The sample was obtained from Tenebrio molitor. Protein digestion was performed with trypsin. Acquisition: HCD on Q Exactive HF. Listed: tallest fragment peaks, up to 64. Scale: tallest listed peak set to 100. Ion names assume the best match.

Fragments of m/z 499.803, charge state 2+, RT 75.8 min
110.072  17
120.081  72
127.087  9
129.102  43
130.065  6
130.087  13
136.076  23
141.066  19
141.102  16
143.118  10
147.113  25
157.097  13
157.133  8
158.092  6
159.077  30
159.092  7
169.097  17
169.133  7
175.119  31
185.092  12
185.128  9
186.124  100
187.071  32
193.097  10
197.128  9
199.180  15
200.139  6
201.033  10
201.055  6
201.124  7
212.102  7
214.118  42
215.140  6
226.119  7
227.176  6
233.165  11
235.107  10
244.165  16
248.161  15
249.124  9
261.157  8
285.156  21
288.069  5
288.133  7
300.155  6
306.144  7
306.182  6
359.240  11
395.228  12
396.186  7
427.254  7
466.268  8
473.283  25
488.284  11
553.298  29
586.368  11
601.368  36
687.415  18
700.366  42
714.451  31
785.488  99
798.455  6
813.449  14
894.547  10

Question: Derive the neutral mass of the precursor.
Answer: 997.591 Da, i.e. (m/z − 1.00728) × 2.

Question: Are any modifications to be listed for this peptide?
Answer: No.

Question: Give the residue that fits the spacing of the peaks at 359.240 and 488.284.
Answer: A difference of 129.044 is observed; it matches glutamate (E), residue mass 129.043.

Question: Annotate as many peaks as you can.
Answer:
y1-NH3: 158.092
y1: 175.119
a2: 186.124
b2: 214.118
b3: 285.156
y3: 359.240
int. AILE: 427.254
y4: 488.284
y5: 601.368
y6: 714.451
y7: 785.488

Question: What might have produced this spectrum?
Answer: NVAILEIAR
Match confidence: 0.99
Another precursor seems to contribute: GEIFSAFTK, charge 2, m/z 500.26; its peaks: y1 147.113, b2 187.071, y2 248.161, b3 300.155, y3 395.228, y4 466.268, y5 553.298, y6 700.366, y7 813.449